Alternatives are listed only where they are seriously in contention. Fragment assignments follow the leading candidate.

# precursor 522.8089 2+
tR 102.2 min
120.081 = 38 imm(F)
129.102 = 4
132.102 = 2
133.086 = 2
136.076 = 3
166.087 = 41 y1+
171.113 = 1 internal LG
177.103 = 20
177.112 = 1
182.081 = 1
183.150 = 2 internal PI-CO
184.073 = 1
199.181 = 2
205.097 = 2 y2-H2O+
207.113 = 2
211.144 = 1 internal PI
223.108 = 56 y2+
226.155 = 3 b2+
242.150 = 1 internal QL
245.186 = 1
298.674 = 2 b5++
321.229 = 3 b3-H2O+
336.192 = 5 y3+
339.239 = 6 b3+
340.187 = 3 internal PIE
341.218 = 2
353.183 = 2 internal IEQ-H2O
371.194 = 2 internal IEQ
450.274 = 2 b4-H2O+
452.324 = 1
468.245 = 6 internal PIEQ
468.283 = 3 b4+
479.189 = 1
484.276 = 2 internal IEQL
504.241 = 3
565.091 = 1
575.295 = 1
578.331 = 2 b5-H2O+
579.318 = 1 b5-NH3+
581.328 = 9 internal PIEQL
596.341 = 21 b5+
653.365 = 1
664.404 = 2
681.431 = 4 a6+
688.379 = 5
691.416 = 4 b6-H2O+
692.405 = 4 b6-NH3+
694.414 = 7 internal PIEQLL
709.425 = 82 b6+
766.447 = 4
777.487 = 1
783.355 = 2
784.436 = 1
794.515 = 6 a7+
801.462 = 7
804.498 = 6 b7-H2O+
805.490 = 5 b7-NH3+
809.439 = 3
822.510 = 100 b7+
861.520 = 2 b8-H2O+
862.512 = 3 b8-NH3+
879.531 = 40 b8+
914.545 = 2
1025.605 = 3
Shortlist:
  KPIEQLLGF, 99%
Mods: none; Monoisotopic mass: 1043.6015 Da; From protein: Anaphase-promoting complex subunit 16 (ANAPC16, Q96DE5); Precursor neutral mass: 1043.603 Da; Order taken from the database: K1-P2

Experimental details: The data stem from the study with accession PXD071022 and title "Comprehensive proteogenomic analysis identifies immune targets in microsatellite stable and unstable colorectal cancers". The biological source of the sample is Homo sapiens. Experimental condition: material: primary tumor tissue (colon); clinical group: gastrointestinal stromal tumor; extract: HLA class I peptides (W6/32 immunoprecipitation). No protease was used to prepare these peptides. MS instrument: Orbitrap Ascend.